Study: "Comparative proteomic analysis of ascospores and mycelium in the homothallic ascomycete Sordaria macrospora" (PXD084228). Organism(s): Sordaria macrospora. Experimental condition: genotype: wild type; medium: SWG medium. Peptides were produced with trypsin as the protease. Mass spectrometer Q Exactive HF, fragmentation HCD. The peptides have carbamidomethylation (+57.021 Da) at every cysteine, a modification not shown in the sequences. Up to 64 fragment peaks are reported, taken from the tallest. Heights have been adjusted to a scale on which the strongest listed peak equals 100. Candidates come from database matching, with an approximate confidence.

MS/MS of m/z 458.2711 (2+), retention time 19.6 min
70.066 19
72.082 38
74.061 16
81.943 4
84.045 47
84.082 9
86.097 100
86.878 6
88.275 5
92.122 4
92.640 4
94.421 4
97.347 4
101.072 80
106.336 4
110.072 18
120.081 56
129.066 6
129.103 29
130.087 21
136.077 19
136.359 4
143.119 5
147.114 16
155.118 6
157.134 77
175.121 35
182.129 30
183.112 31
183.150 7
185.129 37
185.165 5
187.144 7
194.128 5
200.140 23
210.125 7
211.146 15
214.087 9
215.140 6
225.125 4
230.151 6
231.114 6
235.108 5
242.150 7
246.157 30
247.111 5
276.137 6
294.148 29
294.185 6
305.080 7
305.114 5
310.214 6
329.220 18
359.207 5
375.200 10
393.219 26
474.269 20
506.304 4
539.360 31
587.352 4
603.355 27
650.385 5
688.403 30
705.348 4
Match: QVTLVEAR
Estimated probability: 99%
Modified residues: none; Elemental formula: C39H70N12O13; Precursor mass error: +9.9 ppm; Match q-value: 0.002; Protein: Rieske domain-containing protein (SMACR_07575, A0A8S8ZZE5); Position in protein: 156-163; Species: Sordaria macrospora; Measured neutral mass: 914.528 Da
Peaks accounted for:
70.066 19 ?
72.082 38 V immonium
74.061 16 T immonium
81.943 4 ?
84.045 47 E-H2O immonium
84.082 9 ?
86.097 100 L/I immonium
86.878 6 ?
88.275 5 ?
92.122 4 ?
92.640 4 ?
94.421 4 ?
97.347 4 ?
101.072 80 a1
106.336 4 ?
110.072 18 ?
120.081 56 ?
129.066 6 ?
129.103 29 ?
130.087 21 ?
136.077 19 ?
136.359 4 ?
143.119 5 ?
147.114 16 ?
155.118 6 ?
157.134 77 ?
175.121 35 y1
182.129 30 ?
183.112 31 ?
183.150 7 ?
185.129 37 ?
185.165 5 ?
187.144 7 ?
194.128 5 ?
200.140 23 a2
210.125 7 b2-H2O
211.146 15 ?
214.087 9 ?
215.140 6 ?
225.125 4 ?
230.151 6 ?
231.114 6 ?
235.108 5 ?
242.150 7 ?
246.157 30 y2
247.111 5 ?
276.137 6 ?
294.148 29 ?
294.185 6 y5++
305.080 7 ?
305.114 5 ?
310.214 6 ?
329.220 18 ?
359.207 5 ?
375.200 10 y3
393.219 26 ?
474.269 20 y4
506.304 4 ?
539.360 31 ?
587.352 4 y5
603.355 27 ?
650.385 5 ?
688.403 30 y6
705.348 4 ?